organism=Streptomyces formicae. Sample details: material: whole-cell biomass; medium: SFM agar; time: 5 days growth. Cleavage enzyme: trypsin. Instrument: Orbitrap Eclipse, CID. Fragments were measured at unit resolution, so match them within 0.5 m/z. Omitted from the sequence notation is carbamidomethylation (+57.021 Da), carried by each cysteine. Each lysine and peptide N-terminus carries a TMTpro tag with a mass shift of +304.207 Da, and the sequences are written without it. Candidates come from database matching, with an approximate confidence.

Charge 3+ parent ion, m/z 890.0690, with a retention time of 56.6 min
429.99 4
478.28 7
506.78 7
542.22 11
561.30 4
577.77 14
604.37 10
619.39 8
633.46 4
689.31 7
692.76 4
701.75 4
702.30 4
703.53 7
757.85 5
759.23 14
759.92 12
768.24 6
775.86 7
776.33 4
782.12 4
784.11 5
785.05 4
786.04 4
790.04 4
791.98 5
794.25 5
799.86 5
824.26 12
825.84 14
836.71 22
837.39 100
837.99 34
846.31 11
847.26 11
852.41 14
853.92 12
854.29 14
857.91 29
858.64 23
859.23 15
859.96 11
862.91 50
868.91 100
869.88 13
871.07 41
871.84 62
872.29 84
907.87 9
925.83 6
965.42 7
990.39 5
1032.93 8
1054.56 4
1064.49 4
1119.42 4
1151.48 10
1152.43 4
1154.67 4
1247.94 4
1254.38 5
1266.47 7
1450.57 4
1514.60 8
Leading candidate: IGEVHDGAATM[Oxidation]DWM[Oxidation]EQEQER (prob. 99%)
Formula: C104[13C]7H171N29[15N]2O41S2
Matched intensity: 18%
Backbone bonds with an ion: 12 of 19
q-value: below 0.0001
From protein: Elongation factor G (fusA, A0ABY3WDV1)
Residues: 41-60
Measured neutral mass: 2667.185 Da
Peak identities: 577.77 b9^2+, 759.23 b12^2+, 852.41 b13^2+, 542.22 b8^2+, 1151.48 y8, 604.37 b3, 1032.93 y17^2+, 1514.60 y11, 619.39 b10-H2O^2+, 703.53 b4, 1266.47 y9, 506.78 b7^2+, 965.42 y7, 689.31 y5, 478.28 b6^2+, 925.83 b14^2+, 990.39 b15^2+, 757.85 y11^2+, 1054.56 b16^2+, 1152.43 y8 isotope, 1154.67 b9, 561.30 y4